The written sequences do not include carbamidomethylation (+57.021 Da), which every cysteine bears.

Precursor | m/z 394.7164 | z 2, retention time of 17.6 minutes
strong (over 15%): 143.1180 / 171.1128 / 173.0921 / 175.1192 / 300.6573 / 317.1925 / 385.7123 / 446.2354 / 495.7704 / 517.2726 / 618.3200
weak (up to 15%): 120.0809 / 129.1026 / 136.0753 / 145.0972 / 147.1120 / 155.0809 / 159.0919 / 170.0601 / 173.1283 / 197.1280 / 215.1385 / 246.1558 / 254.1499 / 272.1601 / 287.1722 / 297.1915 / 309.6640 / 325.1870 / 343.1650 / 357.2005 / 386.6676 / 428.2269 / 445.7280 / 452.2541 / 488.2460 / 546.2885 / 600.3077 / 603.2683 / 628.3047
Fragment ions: 175.12 [y1 +R], 246.16 [y2 +A], 317.19 [y3 +A], 446.24 [y4 +E], 517.27 [y5 +A], 618.32 [y6 +T], 309.66 [y6 2+], 171.11 [b2 +GL], 272.16 [b3 +T], 428.23 [y4-H2O], 600.31 [y6-H2O], 300.66 [y6-H2O 2+], 357.20 [y7-H2O 2+], 254.15 [b3-H2O], 325.19 [b4-H2O], 143.12 [a2], 385.71 [precursor-H2O 2+], 145.10 [TA-CO internal], 155.08 [TA-H2O internal], 173.09 [TA internal], 197.13 [LT-H2O internal], 215.14 [LT internal]
Candidate sequences:
#1 GLTAEAAR	99%
PTMs: none
Calculated mass: 787.4188 Da
Mass error: -0.7 ppm
Matched intensity: 80%

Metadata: The sample: run type: standard. Tandem mass spectra were obtained by HCD. Sample: chemically synthesised peptides.